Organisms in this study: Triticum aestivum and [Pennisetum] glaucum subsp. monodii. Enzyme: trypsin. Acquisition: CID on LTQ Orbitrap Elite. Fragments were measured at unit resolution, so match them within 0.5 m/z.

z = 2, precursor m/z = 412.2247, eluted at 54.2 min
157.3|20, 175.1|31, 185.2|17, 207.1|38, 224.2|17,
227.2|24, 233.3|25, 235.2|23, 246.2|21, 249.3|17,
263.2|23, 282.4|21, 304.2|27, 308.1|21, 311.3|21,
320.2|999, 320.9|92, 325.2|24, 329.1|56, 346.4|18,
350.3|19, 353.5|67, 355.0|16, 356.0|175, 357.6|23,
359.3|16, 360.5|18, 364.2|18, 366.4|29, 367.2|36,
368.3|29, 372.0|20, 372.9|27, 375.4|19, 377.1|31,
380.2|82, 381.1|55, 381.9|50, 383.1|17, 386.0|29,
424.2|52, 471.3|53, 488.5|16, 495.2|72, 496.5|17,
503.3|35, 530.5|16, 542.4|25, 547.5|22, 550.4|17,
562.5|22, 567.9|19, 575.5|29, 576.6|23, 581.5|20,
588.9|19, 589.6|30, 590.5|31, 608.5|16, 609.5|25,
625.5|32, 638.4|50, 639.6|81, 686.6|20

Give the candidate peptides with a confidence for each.
[+42.0106]-AAPAAAPGR (firm)

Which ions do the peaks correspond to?
y(1)	175.1
y(7)^2	320.2
y(3)	329.1
y(8)^2	356.0
b(5)	424.2
y(5)	471.3
b(6)	495.2
y(6)	542.4
y(7)	639.6

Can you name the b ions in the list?
b5 and b6.

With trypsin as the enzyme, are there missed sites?
Count: 0.

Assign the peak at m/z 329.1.
It is y(3) at m/z 329.1: the last 3 residues (PGR), charge 1+.